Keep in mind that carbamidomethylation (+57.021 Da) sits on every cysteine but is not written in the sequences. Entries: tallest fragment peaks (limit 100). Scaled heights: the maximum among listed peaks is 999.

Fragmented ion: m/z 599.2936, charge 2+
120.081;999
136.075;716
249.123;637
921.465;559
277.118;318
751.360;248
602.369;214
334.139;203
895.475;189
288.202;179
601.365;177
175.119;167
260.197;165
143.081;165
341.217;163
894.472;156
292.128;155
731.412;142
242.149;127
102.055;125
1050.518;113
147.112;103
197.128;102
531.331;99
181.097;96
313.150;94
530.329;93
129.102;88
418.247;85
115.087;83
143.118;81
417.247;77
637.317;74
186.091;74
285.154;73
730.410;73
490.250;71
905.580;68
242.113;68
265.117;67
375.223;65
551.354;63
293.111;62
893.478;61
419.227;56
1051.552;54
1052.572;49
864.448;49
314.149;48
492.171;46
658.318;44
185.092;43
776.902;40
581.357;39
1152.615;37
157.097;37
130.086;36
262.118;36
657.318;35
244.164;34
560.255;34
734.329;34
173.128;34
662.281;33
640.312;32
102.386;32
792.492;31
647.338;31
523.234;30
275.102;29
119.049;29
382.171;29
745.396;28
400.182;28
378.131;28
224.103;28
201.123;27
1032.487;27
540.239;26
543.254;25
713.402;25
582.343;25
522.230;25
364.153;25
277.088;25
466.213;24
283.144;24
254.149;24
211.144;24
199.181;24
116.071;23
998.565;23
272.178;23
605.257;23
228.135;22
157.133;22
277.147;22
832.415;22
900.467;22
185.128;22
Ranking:
  FEGINFDDLK: 0.99
PTMs: none; Mass error: +1.1 ppm; Cleavages seen: 8 of 9; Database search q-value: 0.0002; Observed mass: 1196.573 Da; Residues the ladder does not order: F1-E2
Ions assigned: 102.055 = imm E, 120.081 = imm F, 129.102 = y1-H2O, 130.086 = y1-NH3, 147.112 = y1, 249.123 = a2, 260.197 = y2, 277.118 = b2, 285.154 = internal GIN, 334.139 = b3, 375.223 = y3, 378.131 = internal FDD, 490.250 = y4, 492.171 = internal NFDD, 543.254 = b5-H2O, 637.317 = y5, 734.329 = y6-NH3, 751.360 = y6, 864.448 = y7, 921.465 = y8, 1032.487 = y9-H2O

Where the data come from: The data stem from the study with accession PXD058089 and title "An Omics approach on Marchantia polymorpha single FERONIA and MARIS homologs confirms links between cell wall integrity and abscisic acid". Species of origin: Marchantia polymorpha. The sample: run type: fraction series; material: thallus with rhizoids; pooled conditions: Tak-1, Tak-2, Mpfer-1, Mpmri-1; extract: strong cation exchange fractionation; fraction: SCX fraction 6. The digest was prepared with trypsin. Spectra from Q Exactive Plus, fragmentation method HCD.